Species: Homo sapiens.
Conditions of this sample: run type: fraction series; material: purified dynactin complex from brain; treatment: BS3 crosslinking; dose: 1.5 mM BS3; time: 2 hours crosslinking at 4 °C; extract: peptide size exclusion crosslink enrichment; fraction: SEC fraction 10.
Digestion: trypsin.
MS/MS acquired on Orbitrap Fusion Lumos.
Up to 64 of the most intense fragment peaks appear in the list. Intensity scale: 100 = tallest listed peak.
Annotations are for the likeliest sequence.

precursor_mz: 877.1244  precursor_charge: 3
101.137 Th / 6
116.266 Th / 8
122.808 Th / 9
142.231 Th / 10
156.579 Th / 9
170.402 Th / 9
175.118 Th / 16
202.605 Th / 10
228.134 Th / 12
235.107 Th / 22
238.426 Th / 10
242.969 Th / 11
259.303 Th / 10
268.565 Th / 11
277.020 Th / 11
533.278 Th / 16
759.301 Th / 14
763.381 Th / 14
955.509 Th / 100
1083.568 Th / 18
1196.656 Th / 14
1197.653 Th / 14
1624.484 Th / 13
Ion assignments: y1 at 175.118, y8 at 955.509, y9 at 1083.568, y10 at 1196.656, b2 at 235.107, b5 at 533.278, b7 at 763.381, int VQ at 228.134, y10 iso1 at 1197.653
Peptide: AYVQAMVETVNNLLQPQALNAWR 90%
PTMs: none
Molecular formula: C117H185N33O34S
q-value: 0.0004
Protein match: Isoform 2 of Adhesion G protein-coupled receptor L3 (ADGRL3, Q9HAR2-2)
Protein positions: 633-655
Precursor neutral mass: 2628.351 Da